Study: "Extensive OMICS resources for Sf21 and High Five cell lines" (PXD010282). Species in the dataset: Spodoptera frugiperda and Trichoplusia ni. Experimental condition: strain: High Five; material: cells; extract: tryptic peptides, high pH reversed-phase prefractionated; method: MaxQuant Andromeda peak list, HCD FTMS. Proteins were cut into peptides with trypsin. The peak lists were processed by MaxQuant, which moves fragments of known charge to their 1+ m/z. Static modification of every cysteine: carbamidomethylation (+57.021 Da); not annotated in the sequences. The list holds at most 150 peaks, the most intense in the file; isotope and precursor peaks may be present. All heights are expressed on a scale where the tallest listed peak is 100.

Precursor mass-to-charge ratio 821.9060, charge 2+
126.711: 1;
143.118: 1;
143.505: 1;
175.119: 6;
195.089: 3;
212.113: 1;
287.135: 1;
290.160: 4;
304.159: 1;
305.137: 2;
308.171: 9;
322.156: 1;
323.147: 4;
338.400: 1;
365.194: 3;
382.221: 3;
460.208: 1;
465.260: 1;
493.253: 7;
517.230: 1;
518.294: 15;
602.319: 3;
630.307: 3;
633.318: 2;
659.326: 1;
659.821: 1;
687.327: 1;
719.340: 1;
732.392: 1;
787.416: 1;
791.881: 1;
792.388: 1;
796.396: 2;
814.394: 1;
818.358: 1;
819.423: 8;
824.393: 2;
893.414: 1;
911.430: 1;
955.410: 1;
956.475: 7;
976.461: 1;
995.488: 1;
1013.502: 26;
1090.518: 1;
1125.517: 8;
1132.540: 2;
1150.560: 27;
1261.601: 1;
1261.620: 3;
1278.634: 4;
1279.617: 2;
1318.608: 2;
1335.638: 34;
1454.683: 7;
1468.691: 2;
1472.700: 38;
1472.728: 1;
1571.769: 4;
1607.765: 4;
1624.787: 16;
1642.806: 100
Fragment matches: y1 (175.12); y2 (304.16); y4 (518.29); y5 (633.32); y6 (732.39); y7 (819.42); y8 (956.48); y9 (1013.50); y10 (1150.56); y11 (1278.63); y12 (1335.64); y13 (1472.70); y14 (1571.77); b3 (308.17); b4 (365.19); b5 (493.25); b6 (630.31); b7 (687.33); b8 (824.39); b9 (911.43); b11 (1125.52); b14 (1468.69); y2-NH3 (287.14); y9-H2O (995.49); y10-H2O (1132.54); y11-NH3 (1261.60); y12-NH3 (1318.61); y12-H2O++ (659.33); y13-H2O (1454.68); b3-H2O (290.16); b9-H2O (893.41); a2 (143.12); a5 (465.26); a6 (602.32); a8 (796.40); precursor (1642.81); int(HG) (195.09); int(HGQ) (323.15); int(HGQH) (460.21)
Top candidate: AVHGQHGHSVDTLER
Estimated probability: 99%
Modified residues: none; Calculated mass: 1641.7972 Da; Error: +0.2 ppm; Bonds covered: 13 of 14; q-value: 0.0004; Protein's organism: Trichoplusia ni